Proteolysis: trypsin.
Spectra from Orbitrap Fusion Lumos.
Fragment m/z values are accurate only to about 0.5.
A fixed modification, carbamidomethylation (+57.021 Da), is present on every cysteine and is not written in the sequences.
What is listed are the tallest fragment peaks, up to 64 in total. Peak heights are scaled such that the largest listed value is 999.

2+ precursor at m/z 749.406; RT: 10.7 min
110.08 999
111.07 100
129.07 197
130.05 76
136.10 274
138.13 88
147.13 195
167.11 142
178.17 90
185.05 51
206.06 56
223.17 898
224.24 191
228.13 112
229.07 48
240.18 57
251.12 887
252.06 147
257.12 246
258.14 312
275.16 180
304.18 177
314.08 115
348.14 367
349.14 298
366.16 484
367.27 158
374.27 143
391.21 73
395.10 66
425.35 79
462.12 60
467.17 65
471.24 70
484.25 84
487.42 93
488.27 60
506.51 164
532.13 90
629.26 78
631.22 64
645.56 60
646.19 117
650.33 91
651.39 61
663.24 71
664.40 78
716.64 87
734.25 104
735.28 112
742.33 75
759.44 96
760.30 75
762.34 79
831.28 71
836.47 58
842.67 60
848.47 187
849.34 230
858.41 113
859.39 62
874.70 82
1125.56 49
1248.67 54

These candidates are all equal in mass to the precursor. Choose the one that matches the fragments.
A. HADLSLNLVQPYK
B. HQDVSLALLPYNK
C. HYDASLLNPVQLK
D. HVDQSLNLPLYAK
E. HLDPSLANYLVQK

Candidate E: HLDPSLANYLVQK. Matching the b and y ions to the spectrum gives 4 for A, 2 for B, 3 for C, 2 for D and 12 for E.

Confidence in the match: 99%
Identified fragments:
| m/z | ion |
|---|---|
| 223.17 | a2 |
| 251.12 | b2 |
| 366.16 | b3 |
| 348.14 | b3-H2O |
| 258.14 | y2-NH3 |
| 136.10 | imm. Y |
| 257.12 | y2-H2O |
| 129.07 | y1-H2O |
| 147.13 | y1 |
| 848.47 | b8 |
| 275.16 | y2 |
| 367.27 | b3 13C |
| 374.27 | y3 |
| 734.25 | b7 |
| 487.42 | y4 |
| 650.33 | y5 |
| 532.13 | b5-H2O |
| 663.24 | b6 |
| 831.28 | b8-NH3 |